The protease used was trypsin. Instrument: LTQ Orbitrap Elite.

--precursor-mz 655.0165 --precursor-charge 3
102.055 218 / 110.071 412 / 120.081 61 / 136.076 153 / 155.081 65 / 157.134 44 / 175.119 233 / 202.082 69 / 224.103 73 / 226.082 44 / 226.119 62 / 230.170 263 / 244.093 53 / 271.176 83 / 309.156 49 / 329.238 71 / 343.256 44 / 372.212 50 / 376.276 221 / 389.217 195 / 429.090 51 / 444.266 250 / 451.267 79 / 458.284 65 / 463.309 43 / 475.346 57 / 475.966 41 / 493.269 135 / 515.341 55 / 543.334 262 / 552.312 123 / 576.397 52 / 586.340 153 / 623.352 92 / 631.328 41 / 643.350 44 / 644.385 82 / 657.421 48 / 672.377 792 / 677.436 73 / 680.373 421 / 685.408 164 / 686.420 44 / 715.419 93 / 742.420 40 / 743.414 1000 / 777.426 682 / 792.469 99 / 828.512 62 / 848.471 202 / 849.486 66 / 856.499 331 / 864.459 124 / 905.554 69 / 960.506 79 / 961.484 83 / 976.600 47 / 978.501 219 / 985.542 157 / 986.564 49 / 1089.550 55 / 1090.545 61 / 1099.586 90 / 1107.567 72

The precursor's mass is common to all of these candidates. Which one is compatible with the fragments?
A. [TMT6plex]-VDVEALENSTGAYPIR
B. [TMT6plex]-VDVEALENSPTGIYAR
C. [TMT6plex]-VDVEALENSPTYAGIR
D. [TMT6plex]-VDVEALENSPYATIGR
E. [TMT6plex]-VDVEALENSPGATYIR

Selected: E, [TMT6plex]-VDVEALENSPGATYIR. Matched ions (b and y): 13 for A, 14 for B, 14 for C, 14 for D and 17 for E.

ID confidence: 0.99
Peaks accounted for: 175.119 y1 | 451.267 y3 | 552.312 y4 | 623.352 y5 | 680.373 y6 | 777.426 y7 | 389.217 y7 2+ | 864.459 y8 | 978.501 y9 | 329.238 b1 | 444.266 b2 | 543.334 b3 | 672.377 b4 | 743.414 b5 | 856.499 b6 | 985.542 b7 | 1099.586 b8 | 271.176 y2-NH3 | 515.341 a3 | 644.385 a4 | 715.419 a5 | 155.081 internal-PG | 202.082 internal-NS | 226.082 internal-EN-H2O | 226.119 internal-PGA | 244.093 internal-EN | 102.055 imm(E) | 136.076 imm(Y) | 230.170 whole tag